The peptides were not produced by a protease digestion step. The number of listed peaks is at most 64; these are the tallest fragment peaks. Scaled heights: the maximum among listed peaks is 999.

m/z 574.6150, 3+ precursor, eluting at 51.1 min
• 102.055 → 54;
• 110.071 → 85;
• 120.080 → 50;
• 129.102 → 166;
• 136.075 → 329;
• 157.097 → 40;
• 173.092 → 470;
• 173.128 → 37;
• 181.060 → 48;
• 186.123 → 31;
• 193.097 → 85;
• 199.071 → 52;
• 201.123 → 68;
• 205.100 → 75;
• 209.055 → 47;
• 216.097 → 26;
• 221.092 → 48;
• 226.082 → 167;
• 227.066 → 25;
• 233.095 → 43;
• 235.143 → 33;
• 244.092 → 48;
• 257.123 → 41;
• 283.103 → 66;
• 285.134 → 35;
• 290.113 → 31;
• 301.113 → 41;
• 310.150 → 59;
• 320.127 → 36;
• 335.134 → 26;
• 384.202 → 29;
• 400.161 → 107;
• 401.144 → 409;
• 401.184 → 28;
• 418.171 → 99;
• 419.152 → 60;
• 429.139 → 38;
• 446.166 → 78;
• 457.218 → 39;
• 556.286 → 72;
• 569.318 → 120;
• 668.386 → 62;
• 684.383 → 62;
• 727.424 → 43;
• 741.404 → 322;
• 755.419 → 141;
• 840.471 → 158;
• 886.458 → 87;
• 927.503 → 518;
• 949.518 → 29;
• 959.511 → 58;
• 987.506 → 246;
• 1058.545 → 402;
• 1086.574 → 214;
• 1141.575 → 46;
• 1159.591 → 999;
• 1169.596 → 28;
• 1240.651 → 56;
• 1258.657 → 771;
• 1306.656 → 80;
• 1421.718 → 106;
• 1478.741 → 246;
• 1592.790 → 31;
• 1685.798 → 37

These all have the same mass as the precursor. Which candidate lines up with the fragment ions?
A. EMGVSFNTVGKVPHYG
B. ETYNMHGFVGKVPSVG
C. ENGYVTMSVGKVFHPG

ENGYVTMSVGKVFHPG, candidate C.

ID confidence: 99%
Annotated peaks: 102.06 a1, 110.07 immonium H, 120.08 immonium F, 129.10 internal VG-CO, 136.08 immonium Y, 157.10 internal VG, 173.09 y2, 173.13 internal VT-CO, 186.12 internal GK, 193.10 internal GY-CO, 201.12 internal VT, 205.10 internal TM-CO, 216.10 a2, 221.09 internal GY, 226.08 b2-H2O, 227.07 b2-NH3, 233.10 internal TM, 244.09 b2, 283.10 b3-H2O, 285.13 internal FH, 301.11 b3, 310.15 y3, 320.13 internal TMS, 335.13 internal NGY, 384.20 internal VFH, 446.17 b4-H2O, 457.22 y4, 556.29 y5, 684.38 y6, 741.40 y7, 840.47 y8, 927.50 y9, 1058.55 y10, 1141.58 y11-H2O, 1159.59 y11, 1240.65 y12-H2O, 1258.66 y12, 1421.72 y13, 1478.74 y14, 1592.79 y15